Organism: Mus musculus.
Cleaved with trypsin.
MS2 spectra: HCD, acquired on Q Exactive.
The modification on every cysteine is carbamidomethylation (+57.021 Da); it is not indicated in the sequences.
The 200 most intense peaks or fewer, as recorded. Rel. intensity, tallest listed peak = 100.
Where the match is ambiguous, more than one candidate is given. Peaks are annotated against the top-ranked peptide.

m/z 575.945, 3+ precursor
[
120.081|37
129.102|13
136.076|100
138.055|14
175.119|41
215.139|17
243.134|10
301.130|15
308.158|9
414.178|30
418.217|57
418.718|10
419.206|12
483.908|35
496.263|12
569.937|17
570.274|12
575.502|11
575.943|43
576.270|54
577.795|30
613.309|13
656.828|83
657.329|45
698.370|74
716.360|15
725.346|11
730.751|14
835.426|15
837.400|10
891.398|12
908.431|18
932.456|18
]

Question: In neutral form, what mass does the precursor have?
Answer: Computed: 1724.813 Da. Method: (m/z − 1.00728) × 3.

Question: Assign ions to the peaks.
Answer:
136.076 → Y immonium
175.119 → y1
301.130 → int YH
414.178 → b3
418.217 → y6++
418.718 → y6++ isotope
483.908 → y12+++
496.263 → y8++
569.937 → prec-H2O+++
570.274 → prec-H2O+++ isotope
575.943 → prec+++
577.795 → y9++
613.309 → y10++
656.828 → y11++
657.329 → y11++ isotope
698.370 → y5
716.360 → y12-H2O++
835.426 → y6
891.398 → b8

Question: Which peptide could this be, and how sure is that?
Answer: [Acetyl]-AYHSAYGVHGSK[GG]HR - firm